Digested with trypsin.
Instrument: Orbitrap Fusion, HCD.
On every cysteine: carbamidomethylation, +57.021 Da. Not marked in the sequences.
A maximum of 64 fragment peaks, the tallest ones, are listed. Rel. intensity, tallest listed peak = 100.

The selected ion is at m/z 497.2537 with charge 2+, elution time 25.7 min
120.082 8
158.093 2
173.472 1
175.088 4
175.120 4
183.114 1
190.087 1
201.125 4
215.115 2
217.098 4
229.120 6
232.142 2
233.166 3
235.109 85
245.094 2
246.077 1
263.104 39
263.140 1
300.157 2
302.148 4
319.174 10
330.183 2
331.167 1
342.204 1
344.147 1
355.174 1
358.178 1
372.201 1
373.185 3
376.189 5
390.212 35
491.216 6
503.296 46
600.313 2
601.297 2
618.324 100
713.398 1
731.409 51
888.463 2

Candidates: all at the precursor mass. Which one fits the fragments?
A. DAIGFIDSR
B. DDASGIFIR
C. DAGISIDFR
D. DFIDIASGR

Which one? D, DFIDIASGR. The matched b and y ions number 3 for A, 1 for B, 2 for C and 10 for D.

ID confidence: very strong, 99%
Interpreted peaks: {"618.32": "y6", "235.11": "a2", "731.41": "y7", "503.30": "y5", "263.10": "b2", "390.21": "y4", "319.17": "y3", "120.08": "imm. F", "229.12": "internal ID", "491.22": "b4", "376.19": "b3", "302.15": "y3-NH3", "201.13": "internal ID-CO", "175.12": "y1", "373.19": "y4-NH3", "232.14": "y2", "158.09": "y1-NH3", "600.31": "y6-H2O", "215.12": "y2-NH3", "601.30": "y6-NH3", "300.16": "internal DIA", "245.09": "b2-H2O", "713.40": "y7-H2O", "342.20": "internal IDI", "358.18": "b3-H2O", "372.20": "y4-H2O"}